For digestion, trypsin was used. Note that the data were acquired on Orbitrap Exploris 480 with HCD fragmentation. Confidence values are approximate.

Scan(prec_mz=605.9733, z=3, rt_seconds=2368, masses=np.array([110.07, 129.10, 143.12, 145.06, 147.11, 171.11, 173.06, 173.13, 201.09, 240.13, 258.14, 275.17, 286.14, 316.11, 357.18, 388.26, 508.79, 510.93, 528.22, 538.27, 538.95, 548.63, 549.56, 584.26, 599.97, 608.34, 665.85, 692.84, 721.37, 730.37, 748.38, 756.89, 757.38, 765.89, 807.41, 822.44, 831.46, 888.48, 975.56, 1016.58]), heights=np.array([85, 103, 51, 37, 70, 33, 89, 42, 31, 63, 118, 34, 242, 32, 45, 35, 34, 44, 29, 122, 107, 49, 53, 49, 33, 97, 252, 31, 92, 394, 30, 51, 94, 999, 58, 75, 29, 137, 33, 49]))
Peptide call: DGLAEDAQKGGEEKLQK
Conf.: 0.99
Mods: none; Elemental formula: C75H126N22O30; Calculated mass: 1814.9010 Da; Precursor mass error: -1.6 ppm; Bond coverage: 11 of 16; Protein match: Ribosome-recycling factor (frr, A0A6N2VAX6); Position in protein: 147-163; Taxon: Bacteroides intestinalis; Observed mass: 1814.898 Da; Residues whose order the peaks leave open: D1-G2, A7-Q8, G11-K14
Peak assignments:
765.89 → y14^2
730.37 → y13^2
665.85 → y12^2
286.14 → b3
888.48 → y8
258.14 → a3
129.10 → y1-H2O
608.34 → y11^2
757.38 → y14-NH3^2
721.37 → y13-H2O^2
173.06 → b2
822.44 → y15^2
147.11 → y1
756.89 → y14-H2O^2
143.12 → internal-GL-CO
1016.58 → y9
548.63 → y15^3
357.18 → b4
510.93 → y14^3
145.06 → a2
388.26 → y3
508.79 → y9^2
275.17 → y2
599.97 → parent-H2O^3
171.11 → internal-GL
316.11 → internal-AED
201.09 → internal-AE
831.46 → y7